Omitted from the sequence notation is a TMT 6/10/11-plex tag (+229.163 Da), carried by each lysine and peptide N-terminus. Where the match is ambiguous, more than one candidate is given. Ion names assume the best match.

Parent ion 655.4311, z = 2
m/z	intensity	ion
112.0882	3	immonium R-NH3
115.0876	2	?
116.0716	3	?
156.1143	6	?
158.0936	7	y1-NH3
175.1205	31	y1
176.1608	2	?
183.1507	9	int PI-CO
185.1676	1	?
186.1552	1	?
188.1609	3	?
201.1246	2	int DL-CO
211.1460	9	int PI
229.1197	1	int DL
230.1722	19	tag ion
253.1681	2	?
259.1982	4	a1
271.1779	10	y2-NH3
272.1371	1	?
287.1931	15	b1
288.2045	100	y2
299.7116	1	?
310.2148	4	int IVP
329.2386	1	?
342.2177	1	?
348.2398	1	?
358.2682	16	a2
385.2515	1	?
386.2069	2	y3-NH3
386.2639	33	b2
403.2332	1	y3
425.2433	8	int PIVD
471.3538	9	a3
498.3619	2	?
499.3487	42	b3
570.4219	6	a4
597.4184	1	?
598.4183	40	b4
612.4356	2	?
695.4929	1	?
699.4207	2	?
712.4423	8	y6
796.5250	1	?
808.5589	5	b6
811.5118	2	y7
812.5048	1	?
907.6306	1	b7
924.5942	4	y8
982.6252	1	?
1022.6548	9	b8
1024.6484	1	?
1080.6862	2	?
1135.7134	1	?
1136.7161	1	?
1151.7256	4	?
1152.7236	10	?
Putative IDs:
* GVIVPIVDLR	99%
Elemental formula: C58[13C]4H109N14[15N]O15
Calculated mass: 1308.8332 Da
Bond coverage: 8 of 9
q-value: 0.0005
Residues whose order the peaks leave open: P5-I6

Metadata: Protease used: trypsin. Fragmentation was done with HCD.